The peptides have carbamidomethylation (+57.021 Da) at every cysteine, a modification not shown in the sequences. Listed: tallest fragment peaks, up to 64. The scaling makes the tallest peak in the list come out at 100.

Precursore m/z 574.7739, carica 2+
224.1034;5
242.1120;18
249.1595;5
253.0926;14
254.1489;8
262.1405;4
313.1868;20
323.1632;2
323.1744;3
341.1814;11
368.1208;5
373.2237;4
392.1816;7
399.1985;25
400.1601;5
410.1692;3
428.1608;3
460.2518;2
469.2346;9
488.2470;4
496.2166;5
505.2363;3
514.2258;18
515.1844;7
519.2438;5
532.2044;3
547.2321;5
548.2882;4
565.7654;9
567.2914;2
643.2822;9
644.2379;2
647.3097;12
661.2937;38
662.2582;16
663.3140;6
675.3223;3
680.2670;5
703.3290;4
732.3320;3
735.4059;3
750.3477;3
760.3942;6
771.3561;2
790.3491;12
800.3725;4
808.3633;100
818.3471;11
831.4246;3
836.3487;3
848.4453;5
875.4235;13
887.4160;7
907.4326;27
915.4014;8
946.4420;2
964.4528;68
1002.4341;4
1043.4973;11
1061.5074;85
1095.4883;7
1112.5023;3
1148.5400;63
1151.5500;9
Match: SPGVFFDHDK (very high, 99%)
Modified residues: none
Formula: C53H73N13O16
Precursor error: +3.0 ppm
Cleavages seen: 9 of 9
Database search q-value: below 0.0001
Neutral mass: 1147.533 Da
Order not fixed by the main ion series: none
Peak labels:
y6: 808.3633
y9: 1061.5074
y8: 964.4528
prec: 1148.5400
y5: 661.2937
y7: 907.4326
y3: 399.1985
a4: 313.1868
b3: 242.1120
y4: 514.2258
int(DH): 253.0926
y6-H2O: 790.3491
b4: 341.1814
y9-H2O: 1043.4973
prec-H2O^2: 565.7654
y5-H2O: 643.2822
int(PGV): 254.1489
int(PGVFFD): 663.3140
b3-H2O: 224.1034
int(FFDH): 547.2321
int(FDH): 400.1601
int(DHD): 368.1208
y4-H2O: 496.2166
b5: 488.2470
int(PGVFF): 548.2882
b9: 1002.4341
y2: 262.1405
b7-H2O: 732.3320
b7: 750.3477
int(FFD): 410.1692
b4-H2O: 323.1744
y8-H2O: 946.4420

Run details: The sample under study is from Caulobacter vibrioides NA1000. Sample conditions: strain: NA1000; material: whole cells. The sample was digested using trypsin. The instrument was timsTOF Pro.